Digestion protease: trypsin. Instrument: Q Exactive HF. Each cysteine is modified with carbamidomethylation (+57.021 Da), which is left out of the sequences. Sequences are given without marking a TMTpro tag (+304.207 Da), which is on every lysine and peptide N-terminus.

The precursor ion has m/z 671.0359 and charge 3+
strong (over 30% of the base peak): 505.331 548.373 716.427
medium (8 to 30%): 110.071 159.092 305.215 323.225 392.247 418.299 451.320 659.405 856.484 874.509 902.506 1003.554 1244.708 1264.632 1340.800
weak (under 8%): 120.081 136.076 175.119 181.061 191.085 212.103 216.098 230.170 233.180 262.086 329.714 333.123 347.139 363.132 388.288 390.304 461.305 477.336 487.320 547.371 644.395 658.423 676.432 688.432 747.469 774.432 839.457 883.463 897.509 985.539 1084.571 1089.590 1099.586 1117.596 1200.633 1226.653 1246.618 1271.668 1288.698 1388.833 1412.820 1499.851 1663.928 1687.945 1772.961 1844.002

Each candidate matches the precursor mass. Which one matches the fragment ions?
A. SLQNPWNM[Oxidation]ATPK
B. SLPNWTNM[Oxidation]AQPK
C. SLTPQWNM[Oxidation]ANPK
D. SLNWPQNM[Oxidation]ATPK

Answer: B
Compare the matched b and y ions: 4 for A, 11 for B, 4 for C and 5 for D.

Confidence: 0.99
Labelled peaks: {"y(1)": 451.320, "y(2)": 548.373, "y(3)": 676.432, "y(4)": 747.469, "b(1)": 392.247, "b(2)": 505.331, "b(4)": 716.427, "b(5)": 902.506, "b(6)": 1003.554, "b(7)": 1117.596, "b(8)": 1264.632, "y(3)-H2O": 658.423, "y(3)-NH3": 659.405, "b(2)-H2O": 487.320, "b(6)-H2O": 985.539, "b(7)-H2O": 1099.586, "b(8)-CH4SO": 1200.633, "b(8)-H2O": 1246.618, "b(9)-CH4SO": 1271.668, "a(2)": 477.336, "a(4)": 688.432, "a(5)": 874.509, "internal PN": 212.103, "internal TN": 216.098, "internal NM[Oxidation]": 262.086, "internal NM[Oxidation]A": 333.123, "internal M[Oxidation]AQ": 347.139, "internal TNM[Oxidation]": 363.132, "immonium W": 159.092, "whole tag": 305.215}